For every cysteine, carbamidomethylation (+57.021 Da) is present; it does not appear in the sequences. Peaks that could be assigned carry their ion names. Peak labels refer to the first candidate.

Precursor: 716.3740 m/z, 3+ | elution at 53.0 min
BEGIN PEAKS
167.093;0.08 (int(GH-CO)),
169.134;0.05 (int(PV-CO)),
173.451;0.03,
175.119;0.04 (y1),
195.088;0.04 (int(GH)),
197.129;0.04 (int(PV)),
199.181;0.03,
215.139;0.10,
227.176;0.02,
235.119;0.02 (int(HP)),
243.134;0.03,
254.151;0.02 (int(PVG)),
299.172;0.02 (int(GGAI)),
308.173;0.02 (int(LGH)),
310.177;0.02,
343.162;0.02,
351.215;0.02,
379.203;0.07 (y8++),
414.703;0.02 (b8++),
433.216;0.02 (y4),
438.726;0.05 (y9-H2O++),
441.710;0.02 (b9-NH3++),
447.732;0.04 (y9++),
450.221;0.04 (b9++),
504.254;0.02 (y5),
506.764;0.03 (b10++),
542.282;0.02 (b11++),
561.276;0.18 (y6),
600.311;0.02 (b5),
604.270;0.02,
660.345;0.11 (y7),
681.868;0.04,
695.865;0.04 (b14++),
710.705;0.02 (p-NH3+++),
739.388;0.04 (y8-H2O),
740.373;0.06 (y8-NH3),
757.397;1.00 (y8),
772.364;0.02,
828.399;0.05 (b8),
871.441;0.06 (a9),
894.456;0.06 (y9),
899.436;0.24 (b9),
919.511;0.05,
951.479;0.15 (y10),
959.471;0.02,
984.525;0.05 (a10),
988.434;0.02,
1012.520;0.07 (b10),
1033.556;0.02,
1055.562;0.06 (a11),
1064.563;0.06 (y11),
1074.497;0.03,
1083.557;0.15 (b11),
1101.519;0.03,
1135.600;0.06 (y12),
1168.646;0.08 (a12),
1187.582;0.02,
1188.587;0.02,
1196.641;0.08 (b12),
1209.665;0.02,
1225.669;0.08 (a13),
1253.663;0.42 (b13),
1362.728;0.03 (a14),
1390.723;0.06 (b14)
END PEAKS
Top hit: ERTNVNGGAIALGHPVGASGNR [98%]
Chemical formula: C88H147N33O30
Theoretical neutral mass: 2146.0992 Da
Error: +0.5 ppm
Bonds covered: 13 of 21
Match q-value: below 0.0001
Species: Fusobacterium nucleatum
Residues the ladder does not order: E1-V5, N6-G8, S19-N21

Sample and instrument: The sample comes from Fusobacterium nucleatum subsp. nucleatum ATCC 23726. Sample conditions: strain: ATCC 23726; material: cells; genome: NZ_CP028109.1. For digestion, trypsin was used. The measurements used Orbitrap Fusion as the mass spectrometer and HCD for fragmentation.